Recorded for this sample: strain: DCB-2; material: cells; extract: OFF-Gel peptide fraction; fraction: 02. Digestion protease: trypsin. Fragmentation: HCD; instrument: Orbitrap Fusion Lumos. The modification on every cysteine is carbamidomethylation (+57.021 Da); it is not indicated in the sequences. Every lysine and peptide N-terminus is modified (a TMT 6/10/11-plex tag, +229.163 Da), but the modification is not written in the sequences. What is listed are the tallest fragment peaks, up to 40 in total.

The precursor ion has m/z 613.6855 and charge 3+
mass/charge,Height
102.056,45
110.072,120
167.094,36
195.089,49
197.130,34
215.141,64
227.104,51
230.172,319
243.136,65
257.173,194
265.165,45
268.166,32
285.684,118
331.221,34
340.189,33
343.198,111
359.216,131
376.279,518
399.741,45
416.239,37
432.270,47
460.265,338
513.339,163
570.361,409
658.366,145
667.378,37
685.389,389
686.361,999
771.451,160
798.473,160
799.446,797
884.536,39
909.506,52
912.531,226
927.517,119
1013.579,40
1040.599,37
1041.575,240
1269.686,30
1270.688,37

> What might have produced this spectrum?
ETPELLEIDGHK
Estimated confidence: 99%

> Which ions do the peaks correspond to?
376.279,y1
513.339,y2
257.173,y2++
570.361,y3
285.684,y3++
685.389,y4
343.198,y4++
798.473,y5
399.741,y5++
927.517,y6
1040.599,y7
359.216,b1
460.265,b2
686.361,b4
799.446,b5
912.531,b6
1041.575,b7
1269.686,b9
667.378,y4-H2O
909.506,y6-H2O
331.221,a1
432.270,a2
658.366,a4
771.451,a5
884.536,a6
1013.579,a7
167.094,int(GH-CO)
195.089,int(GH)
215.141,int(EL-CO)
227.104,int(PE)
243.136,int(EL)
340.189,int(PEL)
102.056,imm(E)
110.072,imm(H)
230.172,cleaved tag
1270.688,b9 isotope

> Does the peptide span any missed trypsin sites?
Zero missed sites.

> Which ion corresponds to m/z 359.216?
m/z 359.216 corresponds to b1, i.e. the first residue (E), charge 1+.

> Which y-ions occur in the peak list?
y1, y2, y3, y4, y5, y6 and y7.

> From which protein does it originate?
Oligopeptide/dipeptide ABC transporter, ATPase subunit (Dhaf_0456, B8G200), residues 300 to 311.